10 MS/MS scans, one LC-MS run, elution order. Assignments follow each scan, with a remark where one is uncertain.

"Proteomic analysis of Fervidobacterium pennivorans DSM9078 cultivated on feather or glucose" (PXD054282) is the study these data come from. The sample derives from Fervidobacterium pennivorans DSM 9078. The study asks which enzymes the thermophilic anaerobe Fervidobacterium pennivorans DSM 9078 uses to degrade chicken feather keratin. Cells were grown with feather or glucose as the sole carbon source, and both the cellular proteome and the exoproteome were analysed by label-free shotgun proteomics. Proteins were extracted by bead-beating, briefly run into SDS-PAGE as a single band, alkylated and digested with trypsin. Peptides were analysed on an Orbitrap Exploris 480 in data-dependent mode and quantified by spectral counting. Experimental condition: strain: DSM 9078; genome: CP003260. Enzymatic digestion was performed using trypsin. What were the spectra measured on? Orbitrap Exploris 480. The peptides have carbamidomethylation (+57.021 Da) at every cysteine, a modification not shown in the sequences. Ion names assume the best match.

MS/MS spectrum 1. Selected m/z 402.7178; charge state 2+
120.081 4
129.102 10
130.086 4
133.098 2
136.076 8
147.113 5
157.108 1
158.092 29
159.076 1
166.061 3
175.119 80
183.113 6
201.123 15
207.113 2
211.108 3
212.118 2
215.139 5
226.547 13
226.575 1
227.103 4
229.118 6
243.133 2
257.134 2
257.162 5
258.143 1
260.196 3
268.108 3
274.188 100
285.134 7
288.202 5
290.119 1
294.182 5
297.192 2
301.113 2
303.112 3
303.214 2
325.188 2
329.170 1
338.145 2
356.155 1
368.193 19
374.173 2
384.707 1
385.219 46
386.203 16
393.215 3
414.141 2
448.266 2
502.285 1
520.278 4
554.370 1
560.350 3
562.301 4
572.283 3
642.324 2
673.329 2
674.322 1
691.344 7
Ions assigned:
| m/z | ion |
|---|---|
| 147.113 | y1 |
| 260.196 | y2 |
| 562.301 | y5 |
| 691.344 | y6 |
| 243.133 | b2 |
| 129.102 | y1-H2O |
| 130.086 | y1-NH3 |
| 673.329 | y6-H2O |
| 674.322 | y6-NH3 |
| 215.139 | a2 |
Proposed peptide: IENGMIK
Conf.: 90%
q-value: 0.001

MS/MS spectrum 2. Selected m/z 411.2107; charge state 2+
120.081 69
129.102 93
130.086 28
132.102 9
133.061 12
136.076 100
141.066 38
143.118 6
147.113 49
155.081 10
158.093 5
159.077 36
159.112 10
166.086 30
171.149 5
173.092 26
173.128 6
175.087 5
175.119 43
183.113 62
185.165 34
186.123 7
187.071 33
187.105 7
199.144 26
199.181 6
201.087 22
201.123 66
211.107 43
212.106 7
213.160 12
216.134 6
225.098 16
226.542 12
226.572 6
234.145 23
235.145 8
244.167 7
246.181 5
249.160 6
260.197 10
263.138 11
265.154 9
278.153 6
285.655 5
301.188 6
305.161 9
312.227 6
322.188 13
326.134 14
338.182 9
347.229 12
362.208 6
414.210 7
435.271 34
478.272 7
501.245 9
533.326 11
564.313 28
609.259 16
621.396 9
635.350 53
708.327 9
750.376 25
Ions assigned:
| m/z | ion |
|---|---|
| 175.119 | y1 |
| 322.188 | y2 |
| 435.271 | y3 |
| 564.313 | y4 |
| 635.350 | y5 |
| 750.376 | y6 |
| 187.071 | b2 |
| 158.093 | y1-NH3 |
| 305.161 | y2-NH3 |
| 159.077 | a2 |
| 120.081 | Imm-F |
Proposed peptide: ADAELFR
Conf.: 99%
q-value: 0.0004
Apparently also in the isolation window: YIHSPVSVISK (3+), giving y1 147.113, y2 234.145, y3 347.229, b3 414.210, b4 501.245, y5 533.326

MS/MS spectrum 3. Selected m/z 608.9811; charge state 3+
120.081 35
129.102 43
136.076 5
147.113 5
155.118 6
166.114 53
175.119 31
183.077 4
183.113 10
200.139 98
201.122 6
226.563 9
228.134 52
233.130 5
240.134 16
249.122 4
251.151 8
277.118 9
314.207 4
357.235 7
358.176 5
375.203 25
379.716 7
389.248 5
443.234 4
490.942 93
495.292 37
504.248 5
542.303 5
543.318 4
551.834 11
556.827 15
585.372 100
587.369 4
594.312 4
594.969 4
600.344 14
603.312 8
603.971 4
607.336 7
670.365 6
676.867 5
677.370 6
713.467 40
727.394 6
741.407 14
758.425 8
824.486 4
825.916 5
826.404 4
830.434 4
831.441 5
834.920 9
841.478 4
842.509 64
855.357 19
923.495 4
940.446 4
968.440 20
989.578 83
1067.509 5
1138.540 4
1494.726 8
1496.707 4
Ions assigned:
| m/z | ion |
|---|---|
| 175.119 | y1 |
| 166.114 | y2^2 |
| 758.425 | y6 |
| 379.716 | y6^2 |
| 607.336 | y10^2 |
| 183.077 | b2 |
| 855.357 | b8 |
| 968.440 | b9 |
| 1067.509 | b10 |
| 1138.540 | b11 |
| 1494.726 | b14 |
| 825.916 | b15^2 |
| 443.234 | y3-NH3 |
| 542.303 | y4-NH3 |
| 670.365 | y5-NH3 |
| 741.407 | y6-NH3 |
| 676.867 | y11-NH3^2 |
| 727.394 | y12-NH3^2 |
| 940.446 | a9 |
| 603.312 | prec-NH3^3 |
| 677.370 | y11-NH3^2 isotope |
Proposed peptide: (pyro)-QAGDTRENLVAQVERR
Conf.: 99%
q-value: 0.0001

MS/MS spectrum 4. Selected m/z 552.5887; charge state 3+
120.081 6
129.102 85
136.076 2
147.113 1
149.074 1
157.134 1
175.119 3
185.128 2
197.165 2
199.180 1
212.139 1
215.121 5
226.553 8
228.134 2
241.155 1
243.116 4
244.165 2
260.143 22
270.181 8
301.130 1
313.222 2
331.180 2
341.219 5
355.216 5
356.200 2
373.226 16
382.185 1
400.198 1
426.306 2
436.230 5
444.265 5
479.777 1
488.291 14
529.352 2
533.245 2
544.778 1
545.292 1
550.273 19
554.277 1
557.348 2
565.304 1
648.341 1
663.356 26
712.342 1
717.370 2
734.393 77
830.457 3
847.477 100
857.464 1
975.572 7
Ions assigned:
| m/z | ion |
|---|---|
| 147.113 | y1 |
| 712.342 | y5 |
| 301.130 | b2 |
| 400.198 | b3 |
| 554.277 | b5 |
| 129.102 | y1-H2O |
| 382.185 | b3-H2O |
| 120.081 | Imm-F |
| 136.076 | Imm-Y |
Proposed peptide: HYVPGFENCYIEK
Conf.: 90%
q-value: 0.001

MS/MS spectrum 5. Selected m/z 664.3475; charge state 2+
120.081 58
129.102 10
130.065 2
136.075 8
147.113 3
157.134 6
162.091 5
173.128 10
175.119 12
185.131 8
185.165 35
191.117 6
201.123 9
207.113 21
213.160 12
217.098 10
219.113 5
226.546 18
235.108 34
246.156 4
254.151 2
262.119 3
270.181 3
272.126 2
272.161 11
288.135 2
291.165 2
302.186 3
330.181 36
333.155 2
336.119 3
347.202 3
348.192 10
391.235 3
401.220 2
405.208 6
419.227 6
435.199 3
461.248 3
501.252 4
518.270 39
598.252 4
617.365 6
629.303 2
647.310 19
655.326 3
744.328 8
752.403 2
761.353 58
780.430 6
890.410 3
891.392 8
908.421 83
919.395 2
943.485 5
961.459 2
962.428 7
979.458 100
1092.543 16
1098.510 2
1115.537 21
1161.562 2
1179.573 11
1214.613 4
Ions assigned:
| m/z | ion |
|---|---|
| 147.113 | y1 |
| 291.165 | y3 |
| 405.208 | y4 |
| 617.365 | y6 |
| 780.430 | y7 |
| 943.485 | y8 |
| 1115.537 | y10 |
| 1214.613 | y11 |
| 213.160 | b2 |
| 270.181 | b3 |
| 129.102 | y1-H2O |
| 1098.510 | y10-NH3 |
| 185.165 | a2 |
| 136.075 | Imm-Y |
Proposed peptide: LVGDYYVLNGSK
Conf.: 90%
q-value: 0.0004
Apparently also in the isolation window: FSIAFNEGNTAR (2+), giving y1 175.119, b2 235.108, y2 246.156, y3 347.202, b3 348.192, b4 419.227, y4 461.248, y5 518.270, y6 647.310, y7 761.353, y8 908.421, y9 979.458, y10 1092.543, y11 1179.573

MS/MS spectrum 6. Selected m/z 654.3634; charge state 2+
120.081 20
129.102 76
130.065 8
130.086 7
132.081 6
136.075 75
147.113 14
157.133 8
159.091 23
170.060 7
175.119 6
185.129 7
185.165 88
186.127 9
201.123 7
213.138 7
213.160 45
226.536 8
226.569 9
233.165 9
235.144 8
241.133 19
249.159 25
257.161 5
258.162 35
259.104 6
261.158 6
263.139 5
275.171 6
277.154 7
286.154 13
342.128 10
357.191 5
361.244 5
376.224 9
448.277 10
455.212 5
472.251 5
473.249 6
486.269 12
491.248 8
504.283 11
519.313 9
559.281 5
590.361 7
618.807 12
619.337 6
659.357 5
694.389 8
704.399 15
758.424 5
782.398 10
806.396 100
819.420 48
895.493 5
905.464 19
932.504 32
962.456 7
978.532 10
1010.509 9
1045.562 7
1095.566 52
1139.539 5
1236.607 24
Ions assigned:
| m/z | ion |
|---|---|
| 147.113 | y1 |
| 361.244 | y3 |
| 448.277 | y4 |
| 519.313 | y5 |
| 704.399 | y7 |
| 819.420 | y8 |
| 932.504 | y9 |
| 1095.566 | y10 |
| 213.160 | b2 |
| 376.224 | b3 |
| 129.102 | y1-H2O |
| 130.086 | y1-NH3 |
| 185.165 | a2 |
| 136.075 | Imm-Y |
Proposed peptide: LVYLDNAASTLK
Conf.: 99%
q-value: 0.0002
Apparently also in the isolation window: WVALSGNPEDIYKTDQK (3+), giving y2 275.171, b2 286.154, b3 357.191, y4 491.248, y5 619.337, y6 782.398, y7 895.493, y8 1010.509, y10 1236.607

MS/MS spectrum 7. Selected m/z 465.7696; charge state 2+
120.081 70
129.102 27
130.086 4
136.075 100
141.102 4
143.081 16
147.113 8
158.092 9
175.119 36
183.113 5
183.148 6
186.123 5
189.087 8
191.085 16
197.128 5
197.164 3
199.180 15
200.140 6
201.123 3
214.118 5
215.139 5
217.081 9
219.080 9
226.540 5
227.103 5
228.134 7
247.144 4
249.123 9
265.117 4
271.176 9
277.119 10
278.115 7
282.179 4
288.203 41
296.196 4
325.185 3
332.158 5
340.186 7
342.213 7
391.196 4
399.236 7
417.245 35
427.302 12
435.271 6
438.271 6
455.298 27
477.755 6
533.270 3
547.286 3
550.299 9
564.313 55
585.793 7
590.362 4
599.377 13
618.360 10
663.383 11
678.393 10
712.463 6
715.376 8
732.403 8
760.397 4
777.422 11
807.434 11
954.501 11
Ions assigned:
| m/z | ion |
|---|---|
| 147.113 | y1 |
| 599.377 | y5 |
| 712.463 | y6 |
| 219.080 | b2 |
| 129.102 | y1-H2O |
| 130.086 | y1-NH3 |
| 191.085 | a2 |
Proposed peptide: SMLPELLK
Conf.: 90%
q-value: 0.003
Apparently also in the isolation window: KVNIYNVFELR (3+), giving y1 175.119, y2 288.203, b3 342.213, y3 417.245, b4 455.298, y4 564.313, b5 618.360, y5 663.383, b6 732.403, y6 777.422

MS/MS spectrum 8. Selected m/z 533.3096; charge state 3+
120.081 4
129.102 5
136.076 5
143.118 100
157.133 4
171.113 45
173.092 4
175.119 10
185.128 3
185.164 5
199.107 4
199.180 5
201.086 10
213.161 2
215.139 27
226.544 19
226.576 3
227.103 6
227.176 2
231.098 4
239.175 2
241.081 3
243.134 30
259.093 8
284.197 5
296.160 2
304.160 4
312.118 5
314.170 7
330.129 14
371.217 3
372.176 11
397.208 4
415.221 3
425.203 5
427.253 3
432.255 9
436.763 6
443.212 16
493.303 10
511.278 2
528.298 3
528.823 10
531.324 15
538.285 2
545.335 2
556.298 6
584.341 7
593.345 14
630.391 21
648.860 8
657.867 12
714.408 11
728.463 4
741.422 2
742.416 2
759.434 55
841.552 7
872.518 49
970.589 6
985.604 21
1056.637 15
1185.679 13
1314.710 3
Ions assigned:
| m/z | ion |
|---|---|
| 175.119 | y1 |
| 304.160 | y2 |
| 432.255 | y3 |
| 531.324 | y4 |
| 630.391 | y5 |
| 759.434 | y6 |
| 872.518 | y7 |
| 436.763 | y7^2 |
| 985.604 | y8 |
| 493.303 | y8^2 |
| 1056.637 | y9 |
| 528.823 | y9^2 |
| 1185.679 | y10 |
| 593.345 | y10^2 |
| 1314.710 | y11 |
| 657.867 | y11^2 |
| 714.408 | y12^2 |
| 171.113 | b2 |
| 284.197 | b3 |
| 741.422 | y6-H2O |
| 742.416 | y6-NH3 |
| 371.217 | y6-H2O^2 |
| 584.341 | y10-H2O^2 |
| 648.860 | y11-H2O^2 |
| 143.118 | a2 |
| 157.133 | int AL-CO |
| 173.092 | int EA-CO |
| 185.128 | int AL |
| 185.164 | int VL-CO |
| 199.180 | int LI-CO |
| 201.086 | int EA |
| 213.161 | int VL |
| 215.139 | int LE-CO |
| 227.176 | int LI |
| 231.098 | int EE-CO |
| 241.081 | int EE-H2O |
| 243.134 | int LE |
| 259.093 | int EE |
| 296.160 | int EAL-H2O |
| 312.118 | int EEA-H2O |
| 314.170 | int EAL |
| 330.129 | int EEA |
| 372.176 | int LEE |
| 427.253 | int EALI |
| 443.212 | int LEEA |
Proposed peptide: AVLEEALIEVVKER
Conf.: 99%
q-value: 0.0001

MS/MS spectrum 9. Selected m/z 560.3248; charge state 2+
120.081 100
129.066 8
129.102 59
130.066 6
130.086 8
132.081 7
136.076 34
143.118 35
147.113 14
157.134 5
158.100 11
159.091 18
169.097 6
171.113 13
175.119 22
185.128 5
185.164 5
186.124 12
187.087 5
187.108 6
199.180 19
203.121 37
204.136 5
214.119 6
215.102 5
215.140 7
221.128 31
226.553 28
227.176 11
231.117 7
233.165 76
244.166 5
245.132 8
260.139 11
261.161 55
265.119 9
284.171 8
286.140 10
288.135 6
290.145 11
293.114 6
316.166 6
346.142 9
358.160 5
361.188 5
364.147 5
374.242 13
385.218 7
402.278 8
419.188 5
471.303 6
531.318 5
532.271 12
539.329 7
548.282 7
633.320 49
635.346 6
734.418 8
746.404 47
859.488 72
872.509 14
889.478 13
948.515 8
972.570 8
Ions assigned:
| m/z | ion |
|---|---|
| 175.119 | y1 |
| 290.145 | y2 |
| 419.188 | y3 |
| 532.271 | y4 |
| 633.320 | y5 |
| 746.404 | y6 |
| 859.488 | y7 |
| 972.570 | y8 |
| 261.161 | b2 |
| 374.242 | b3 |
| 233.165 | a2 |
| 199.180 | int LL-CO |
| 215.140 | int LT |
| 227.176 | int LL |
| 358.160 | int LED |
| 120.081 | Imm-F |
Proposed peptide: FLLLTLEDR
Conf.: 99%
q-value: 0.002

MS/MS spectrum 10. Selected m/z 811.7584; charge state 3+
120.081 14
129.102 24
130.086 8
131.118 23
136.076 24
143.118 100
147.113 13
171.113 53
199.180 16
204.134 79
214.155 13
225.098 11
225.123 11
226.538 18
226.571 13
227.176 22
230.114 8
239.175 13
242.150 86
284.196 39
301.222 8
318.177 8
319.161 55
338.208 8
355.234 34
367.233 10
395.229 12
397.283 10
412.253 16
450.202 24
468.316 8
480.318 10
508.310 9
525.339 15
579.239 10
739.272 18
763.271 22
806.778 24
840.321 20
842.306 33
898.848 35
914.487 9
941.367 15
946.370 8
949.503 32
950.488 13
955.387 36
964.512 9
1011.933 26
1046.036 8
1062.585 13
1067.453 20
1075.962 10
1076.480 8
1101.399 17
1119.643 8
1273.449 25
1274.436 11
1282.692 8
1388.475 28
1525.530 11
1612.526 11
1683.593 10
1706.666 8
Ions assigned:
| m/z | ion |
|---|---|
| 949.503 | y9 |
| 1062.585 | y10 |
| 964.512 | y18^2 |
| 1046.036 | y19^2 |
| 230.114 | b2 |
| 136.076 | Imm-Y |
Proposed peptide: QTLYTTIDALNHITEASTTLAR
Conf.: 60%